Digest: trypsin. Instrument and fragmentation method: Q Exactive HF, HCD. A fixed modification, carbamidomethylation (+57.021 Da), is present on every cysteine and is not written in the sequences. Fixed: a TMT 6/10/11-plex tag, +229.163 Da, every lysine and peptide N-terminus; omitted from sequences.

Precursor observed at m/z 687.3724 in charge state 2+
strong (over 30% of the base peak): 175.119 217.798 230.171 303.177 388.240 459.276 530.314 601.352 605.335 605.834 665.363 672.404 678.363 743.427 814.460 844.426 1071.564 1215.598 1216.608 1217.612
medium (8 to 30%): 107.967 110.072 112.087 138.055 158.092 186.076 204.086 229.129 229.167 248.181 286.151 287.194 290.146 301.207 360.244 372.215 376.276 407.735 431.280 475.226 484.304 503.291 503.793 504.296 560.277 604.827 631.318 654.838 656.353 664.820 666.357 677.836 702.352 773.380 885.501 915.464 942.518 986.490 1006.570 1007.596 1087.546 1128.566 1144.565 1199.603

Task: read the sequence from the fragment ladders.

The neutral mass is 1372.730 Da for the 2+ precursor at m/z 687.3724.

Here is the y series, read from the C-terminus and starting from water plus a proton (19.018):
y1 175.119: +156.101 = R
y? 303.177: +128.058 = possibly Q, or A + G
y? 560.277: +257.100 = possibly A + W, or C(+57.02) + P, or E + Q
y? 631.318: +71.041 = A
y? 702.352: +71.034 = A
y? 773.380: +71.028 = A
y? 844.426: +71.046 = A
y? 915.464: +71.038 = A
y? 986.490: +71.026 = A
y? 1087.546: +101.056 = T
Between the last y ion and the whole peptide (MH+): 286.19 = G with the terminal +229.16

b series, N-terminal residue first, counted from a proton (1.007):
b1 287.194: +286.187 = G with the terminal +229.16
b2 388.240: +101.046 = T
b3 459.276: +71.036 = A
b4 530.314: +71.038 = A
b5 601.352: +71.038 = A
b7 743.427: +142.075 = a mass that would fit A + A
b8 814.460: +71.033 = A
b9 885.501: +71.041 = A
b10 942.518: +57.017 = G
b11 1071.564: +129.046 = E
From: last b ion; to: whole peptide (MH+ - H2O); difference: 284.16 = possibly Q + R

Sequence with mass gaps: GTAAAAAAAGE(128.058 Da)R.

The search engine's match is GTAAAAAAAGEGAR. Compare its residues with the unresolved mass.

GA accounts for the 128.058 gap (calc. 128.059).
The peptide's calculated mass is 1372.726 Da.

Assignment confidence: 0.99
Peak identities: 112.087 imm R-NH3, 158.092 y1-NH3, 175.119 y1, 229.129 y2-NH3, 230.171 cleaved tag, 286.151 y3-NH3, 287.194 b1, 303.177 y3, 360.244 a2, 388.240 b2, 431.280 a3, 459.276 b3, 530.314 b4, 560.277 y6, 601.352 b5, 631.318 y7, 678.363 p-H2O^2, 702.352 y8, 743.427 b7, 773.380 y9, 814.460 b8, 844.426 y10, 885.501 b9, 915.464 y11, 942.518 b10, 986.490 y12, 1071.564 b11, 1087.546 y13